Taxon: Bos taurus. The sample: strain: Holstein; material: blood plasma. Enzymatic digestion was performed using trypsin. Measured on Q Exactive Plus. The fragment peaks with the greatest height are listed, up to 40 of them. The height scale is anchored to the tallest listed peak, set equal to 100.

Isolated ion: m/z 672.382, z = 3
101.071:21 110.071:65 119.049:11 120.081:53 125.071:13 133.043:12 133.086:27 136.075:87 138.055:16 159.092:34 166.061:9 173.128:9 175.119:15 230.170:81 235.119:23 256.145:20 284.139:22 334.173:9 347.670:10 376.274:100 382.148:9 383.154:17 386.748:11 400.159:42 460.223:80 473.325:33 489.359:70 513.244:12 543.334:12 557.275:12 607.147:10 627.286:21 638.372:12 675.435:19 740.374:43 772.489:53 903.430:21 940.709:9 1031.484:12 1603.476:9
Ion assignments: 101.07 -> Q immonium | 110.07 -> H immonium | 120.08 -> F immonium | 136.08 -> Y immonium | 159.09 -> W immonium | 230.17 -> whole tag | 256.15 -> internal-PW-CO | 284.14 -> internal-PW | 376.27 -> y1 | 382.15 -> b3-H2O | 386.75 -> y4 2+ | 400.16 -> b3 | 489.36 -> y2 | 513.24 -> b4 | 557.28 -> b9-NH3 2+ | 627.29 -> b5 | 675.44 -> y3 | 740.37 -> b6 | 772.49 -> y4 | 903.43 -> b7 | 1031.48 -> b8
Top candidate: DFHINLYQVLPWLK[+229.1629] (prob. 99%)
Modifications: a TMT 6/10/11-plex tag on K14; Molecular formula: C96[13C]4H148N21[15N]O22; Cleavages seen: 10 of 13; Protein: Complement factor B (CFB, P81187); Location: 737-750; Residues whose order the peaks leave open: D1-H3, V9-L10